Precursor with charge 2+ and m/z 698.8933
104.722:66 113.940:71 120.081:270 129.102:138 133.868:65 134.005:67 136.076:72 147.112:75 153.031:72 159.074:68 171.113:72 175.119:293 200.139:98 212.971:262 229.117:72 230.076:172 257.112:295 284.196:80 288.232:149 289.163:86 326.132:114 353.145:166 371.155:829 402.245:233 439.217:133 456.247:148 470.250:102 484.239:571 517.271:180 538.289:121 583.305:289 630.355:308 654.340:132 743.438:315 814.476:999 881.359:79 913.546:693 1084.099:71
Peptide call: (+27.99)-LDNLVAILDINR
Probability correct: 90%
Formula: C61H105N17O20
Theoretical neutral mass: 1395.7722 Da
Bond coverage: 10 of 11
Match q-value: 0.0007
Protein: Transketolase (TKT, Q6B855)
Residues: 175-186
Organism: Bos taurus
Observed mass: 1395.772 Da
Order taken from the database: L1-D2
Peak labels: 814.476 is y7, 371.155 is b3, 913.546 is y8, 484.239 is b4, 743.438 is y6, 630.355 is y5, 257.112 is b2, 175.119 is y1, 583.305 is b5, 402.245 is y3, 517.271 is y4, 230.076 is internal DN, 353.145 is b3-H2O, 456.247 is a4, 654.340 is b6, 289.163 is y2, 284.196 is internal LVA, 229.117 is a2, 171.113 is internal VA

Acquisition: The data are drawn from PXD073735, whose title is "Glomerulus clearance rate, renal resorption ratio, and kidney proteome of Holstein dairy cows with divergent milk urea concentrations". Source organism: Bos taurus. Digestion enzyme: trypsin. Measurements were performed with Q Exactive HF as the instrument.